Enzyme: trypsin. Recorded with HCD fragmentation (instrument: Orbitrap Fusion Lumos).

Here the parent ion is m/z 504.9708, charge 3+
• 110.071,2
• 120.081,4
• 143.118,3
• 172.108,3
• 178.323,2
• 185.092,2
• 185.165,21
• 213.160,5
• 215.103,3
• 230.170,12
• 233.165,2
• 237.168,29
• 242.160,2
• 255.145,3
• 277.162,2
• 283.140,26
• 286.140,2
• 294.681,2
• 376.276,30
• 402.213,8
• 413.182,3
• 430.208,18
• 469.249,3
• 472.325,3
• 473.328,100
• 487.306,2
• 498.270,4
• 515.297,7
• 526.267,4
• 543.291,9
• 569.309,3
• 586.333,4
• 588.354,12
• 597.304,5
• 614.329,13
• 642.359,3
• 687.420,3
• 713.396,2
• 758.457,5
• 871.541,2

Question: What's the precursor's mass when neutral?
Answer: Neutral mass: 1511.891 Da; formula: (m/z − 1.00728) × 3.

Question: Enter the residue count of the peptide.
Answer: The peptide is 12 residues long.

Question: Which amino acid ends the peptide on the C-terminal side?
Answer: Lysine, K.

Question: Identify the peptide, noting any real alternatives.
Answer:
#1 IVPGQFLAVDPK(tmt) (prob. 99%)

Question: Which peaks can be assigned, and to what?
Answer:
- y2, 473.328
- y1, 376.276
- y2++, 237.168
- internal-PGQ, 283.140
- a2, 185.165
- internal-PGQF, 430.208
- internal-PGQFLA, 614.329
- y3, 588.354
- whole tag, 230.170
- internal-PGQFL, 543.291
- y5, 758.457
- b2, 213.160
- F immonium, 120.081
- y4, 687.420
- b6, 642.359
- internal-VD, 215.103
- internal-AVD, 286.140
- y3++, 294.681
- y6, 871.541

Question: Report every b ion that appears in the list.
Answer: b2 and b6.

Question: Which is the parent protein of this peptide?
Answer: Splicing factor 3B subunit 3 (SF3B3, Q15393), residues 115 to 126.

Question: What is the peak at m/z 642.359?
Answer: The ion at m/z 642.359 is b6, corresponding to the first 6 residues (IVPGQF), charge 1+.

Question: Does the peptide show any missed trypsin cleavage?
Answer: Count: 0.